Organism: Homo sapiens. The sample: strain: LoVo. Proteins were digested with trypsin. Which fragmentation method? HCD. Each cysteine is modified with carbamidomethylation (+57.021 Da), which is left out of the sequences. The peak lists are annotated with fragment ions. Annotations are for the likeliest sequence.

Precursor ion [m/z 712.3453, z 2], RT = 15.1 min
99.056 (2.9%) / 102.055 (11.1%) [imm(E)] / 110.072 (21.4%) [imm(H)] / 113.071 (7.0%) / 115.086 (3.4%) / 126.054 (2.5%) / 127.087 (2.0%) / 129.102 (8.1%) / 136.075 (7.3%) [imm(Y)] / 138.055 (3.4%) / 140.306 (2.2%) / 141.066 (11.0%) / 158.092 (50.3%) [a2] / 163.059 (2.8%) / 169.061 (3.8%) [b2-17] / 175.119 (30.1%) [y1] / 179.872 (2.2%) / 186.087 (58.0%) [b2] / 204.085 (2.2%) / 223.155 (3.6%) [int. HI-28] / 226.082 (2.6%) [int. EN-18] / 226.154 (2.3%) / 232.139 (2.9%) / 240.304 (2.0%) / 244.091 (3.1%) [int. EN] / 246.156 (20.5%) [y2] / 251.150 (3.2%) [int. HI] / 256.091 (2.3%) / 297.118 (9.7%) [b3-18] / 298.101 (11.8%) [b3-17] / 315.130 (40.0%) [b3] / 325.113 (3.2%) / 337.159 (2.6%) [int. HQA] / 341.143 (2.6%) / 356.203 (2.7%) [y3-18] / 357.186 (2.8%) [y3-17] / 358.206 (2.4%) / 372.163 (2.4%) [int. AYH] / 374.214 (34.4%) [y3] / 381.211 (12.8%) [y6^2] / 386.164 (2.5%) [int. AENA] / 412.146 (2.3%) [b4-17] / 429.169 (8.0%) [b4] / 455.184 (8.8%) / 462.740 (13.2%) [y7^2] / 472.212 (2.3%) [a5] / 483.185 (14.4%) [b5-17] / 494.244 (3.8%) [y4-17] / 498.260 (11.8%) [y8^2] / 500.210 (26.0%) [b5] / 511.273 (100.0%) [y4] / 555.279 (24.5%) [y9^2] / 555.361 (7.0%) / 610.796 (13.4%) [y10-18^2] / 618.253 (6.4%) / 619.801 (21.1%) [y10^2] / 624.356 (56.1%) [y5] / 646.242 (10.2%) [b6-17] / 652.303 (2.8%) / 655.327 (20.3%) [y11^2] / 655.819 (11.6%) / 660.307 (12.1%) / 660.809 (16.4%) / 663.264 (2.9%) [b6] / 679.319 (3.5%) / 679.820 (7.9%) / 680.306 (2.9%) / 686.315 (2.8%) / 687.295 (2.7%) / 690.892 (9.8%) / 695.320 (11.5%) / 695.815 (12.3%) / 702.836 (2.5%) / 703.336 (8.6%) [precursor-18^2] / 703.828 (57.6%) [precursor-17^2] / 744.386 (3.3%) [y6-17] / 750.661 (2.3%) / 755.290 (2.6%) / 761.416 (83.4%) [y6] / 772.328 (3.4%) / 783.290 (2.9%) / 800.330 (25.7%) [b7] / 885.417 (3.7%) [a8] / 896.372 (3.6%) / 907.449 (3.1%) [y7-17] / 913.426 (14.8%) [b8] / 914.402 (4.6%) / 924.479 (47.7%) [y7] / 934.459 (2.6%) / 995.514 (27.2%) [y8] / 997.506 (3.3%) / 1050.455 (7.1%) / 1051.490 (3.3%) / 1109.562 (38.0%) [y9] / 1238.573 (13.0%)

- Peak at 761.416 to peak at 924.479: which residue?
  A residue mass of 163.063, that of tyrosine (Y), matches the observed gap of 163.063.

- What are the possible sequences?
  {"NAENAYHIHQAR": "99%"}

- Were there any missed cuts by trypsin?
  Zero missed sites.

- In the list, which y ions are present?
  y1, y2, y3, y4, y5, y6, y7, y8, y9, y10 and y11.

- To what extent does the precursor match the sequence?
  The deviation from the calculated m/z of 712.3449 is +0.6 ppm.

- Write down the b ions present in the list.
  b2, b3, b4, b5, b6, b7 and b8.